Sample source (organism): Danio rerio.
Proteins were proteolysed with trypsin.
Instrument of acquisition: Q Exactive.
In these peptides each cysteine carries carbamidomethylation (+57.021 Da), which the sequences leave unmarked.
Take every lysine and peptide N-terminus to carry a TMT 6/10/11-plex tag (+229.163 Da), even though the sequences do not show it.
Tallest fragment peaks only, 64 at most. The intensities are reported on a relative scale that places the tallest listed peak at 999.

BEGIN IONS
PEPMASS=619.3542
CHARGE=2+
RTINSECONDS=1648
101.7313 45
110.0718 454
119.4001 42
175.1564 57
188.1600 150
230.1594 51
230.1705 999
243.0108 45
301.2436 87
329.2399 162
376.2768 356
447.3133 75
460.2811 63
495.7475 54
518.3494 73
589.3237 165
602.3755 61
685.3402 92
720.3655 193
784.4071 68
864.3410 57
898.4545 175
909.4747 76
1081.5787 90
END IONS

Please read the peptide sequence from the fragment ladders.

The precursor has m/z 619.3542 and charge 2+, which gives a neutral mass of 1236.694 Da.

y series (read from the C-terminus; start 19.018, water plus a proton):
y1 376.2768: +357.2590 = K(+229.16)
y2 447.3133: +71.0365 = A
y3 518.3494: +71.0361 = A
y 909.4747: +391.1253 = an unread stretch
From the end of the y ladder to the whole peptide (MH+): 328.23 = V with the terminal +229.16

Starting from a proton (1.007), the b series reads from the N-terminus:
b1 329.2399: +328.2326 = V with the terminal +229.16
b2 460.2811: +131.0412 = M
b3 589.3237: +129.0426 = E
b4 720.3655: +131.0418 = M
MH+ less water exceeds the last b ion by 499.33, corresponding to an unread stretch

We match the spectrum to VMEMAAK, calculated mass 1236.698 Da.

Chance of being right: 0.99
Fragment matches: cleaved tag (230.17), a1 (301.24), b1 (329.24), y1 (376.28), y2 (447.31), b2 (460.28), y3 (518.35), b3 (589.32), b4 (720.37), y6 (909.47)